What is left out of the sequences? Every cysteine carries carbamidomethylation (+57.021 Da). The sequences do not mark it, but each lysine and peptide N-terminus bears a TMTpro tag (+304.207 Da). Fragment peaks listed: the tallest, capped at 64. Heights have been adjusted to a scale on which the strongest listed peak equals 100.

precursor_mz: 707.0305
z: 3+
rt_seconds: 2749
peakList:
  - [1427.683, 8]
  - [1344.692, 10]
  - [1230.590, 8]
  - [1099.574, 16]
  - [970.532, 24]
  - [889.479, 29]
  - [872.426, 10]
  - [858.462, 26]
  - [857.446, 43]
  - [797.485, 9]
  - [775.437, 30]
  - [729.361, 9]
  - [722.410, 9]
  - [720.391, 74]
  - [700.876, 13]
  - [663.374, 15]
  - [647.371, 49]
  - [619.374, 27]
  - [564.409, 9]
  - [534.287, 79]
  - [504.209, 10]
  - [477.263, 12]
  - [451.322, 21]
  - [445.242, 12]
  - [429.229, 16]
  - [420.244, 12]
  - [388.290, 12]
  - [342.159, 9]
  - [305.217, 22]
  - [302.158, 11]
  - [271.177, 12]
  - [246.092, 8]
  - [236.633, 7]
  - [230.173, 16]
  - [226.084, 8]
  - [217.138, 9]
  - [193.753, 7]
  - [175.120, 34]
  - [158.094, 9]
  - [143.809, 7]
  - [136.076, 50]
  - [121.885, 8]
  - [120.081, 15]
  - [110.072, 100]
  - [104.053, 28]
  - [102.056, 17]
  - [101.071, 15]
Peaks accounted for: 101.071 -> imm. Q, 102.056 -> imm. E, 104.053 -> imm. M, 110.072 -> imm. H, 158.094 -> y1-NH3, 175.120 -> y1, 246.092 -> NM internal, 271.177 -> y2-NH3, 305.217 -> intact tag, 420.244 -> b1, 429.229 -> y7²⁺, 477.263 -> b2, 534.287 -> b3, 619.374 -> a4, 647.371 -> b4, 663.374 -> y5, 720.391 -> y6, 775.437 -> b5, 857.446 -> y7, 889.479 -> b6, 970.532 -> y8, 1099.574 -> y9
Hits:
- DGGLQNMELHGMIMLR: 0.90
Molecular formula: C83[13C]7H152N24[15N]2O26S3; Mass error: -0.6 ppm; Explained intensity: 68%; Bonds covered: 12 of 15; Protein: Coatomer subunit delta (Arcn1, Q5XJY5); Measured neutral mass: 2118.070 Da; Order not shown by the fragments: M12-L15

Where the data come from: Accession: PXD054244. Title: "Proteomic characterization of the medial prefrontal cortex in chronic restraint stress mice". The sample comes from Mus musculus. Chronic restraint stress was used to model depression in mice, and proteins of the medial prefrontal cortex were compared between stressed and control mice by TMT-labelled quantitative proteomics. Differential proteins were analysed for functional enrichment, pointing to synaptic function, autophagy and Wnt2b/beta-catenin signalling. The sample: material: medial prefrontal cortex. Proteolysis: trypsin. The instrument used was Orbitrap Fusion Lumos.